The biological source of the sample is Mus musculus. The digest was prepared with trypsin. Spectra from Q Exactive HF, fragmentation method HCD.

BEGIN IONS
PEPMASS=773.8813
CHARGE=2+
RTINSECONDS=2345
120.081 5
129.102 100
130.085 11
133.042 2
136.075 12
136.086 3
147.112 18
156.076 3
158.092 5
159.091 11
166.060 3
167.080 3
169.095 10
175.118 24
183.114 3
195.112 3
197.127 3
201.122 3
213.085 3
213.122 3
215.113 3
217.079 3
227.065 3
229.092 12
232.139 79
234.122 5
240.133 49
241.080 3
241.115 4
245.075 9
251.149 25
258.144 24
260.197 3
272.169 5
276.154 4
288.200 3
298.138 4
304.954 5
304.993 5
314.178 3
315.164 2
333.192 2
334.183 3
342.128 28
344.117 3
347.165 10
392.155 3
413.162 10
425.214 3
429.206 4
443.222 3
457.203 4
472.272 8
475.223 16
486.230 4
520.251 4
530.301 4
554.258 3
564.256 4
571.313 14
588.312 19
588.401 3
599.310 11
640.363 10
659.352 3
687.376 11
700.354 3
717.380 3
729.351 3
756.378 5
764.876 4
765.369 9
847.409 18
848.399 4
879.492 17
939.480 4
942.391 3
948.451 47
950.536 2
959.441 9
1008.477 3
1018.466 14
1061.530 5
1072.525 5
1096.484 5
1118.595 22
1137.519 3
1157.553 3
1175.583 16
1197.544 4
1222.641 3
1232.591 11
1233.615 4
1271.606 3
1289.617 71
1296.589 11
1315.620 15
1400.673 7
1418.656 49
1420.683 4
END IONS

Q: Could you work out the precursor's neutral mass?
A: The m/z less the proton mass (1.00728), all multiplied by 2, is 1545.748 Da.

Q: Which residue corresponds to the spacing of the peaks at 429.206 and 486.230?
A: For a gap of 57.024, the match is glycine (G), with residue mass 57.021.

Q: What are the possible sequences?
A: KEGGGGITC[+57.0215]VLQDGR, high, 99%

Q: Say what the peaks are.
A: y1 = 175.118; y2 = 232.139; y3 = 347.165; y4 = 475.223; y5 = 588.312; y6 = 687.376; y7 = 847.409; y8 = 948.451; y9 = 1061.530; y11 = 1175.583; y12 = 1232.591; y13 = 1289.617; y14 = 1418.656; b2 = 258.144; b3 = 315.164; b5 = 429.206; b6 = 486.230; b7 = 599.310; b8 = 700.354; b10 = 959.441; b11 = 1072.525; b13 = 1315.620; y1-NH3 = 158.092; y2-NH3 = 215.113; y11-H2O = 1157.553; y13-H2O = 1271.606; b2-H2O = 240.133; b2-NH3 = 241.115; b3-NH3 = 298.138; a7 = 571.313; parent-H2O++ = 764.876; parent-NH3++ = 765.369; internal GGGG = 229.092; imm. C(cam) = 133.042

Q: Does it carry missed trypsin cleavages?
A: It contains 1, located after K1.

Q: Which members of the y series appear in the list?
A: y1, y2, y3, y4, y5, y6, y7, y8, y9, y11, y12, y13 and y14.

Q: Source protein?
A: Oxygen-dependent coproporphyrinogen-III oxidase, mitochondrial (Cpox, P36552), residues 173 to 187.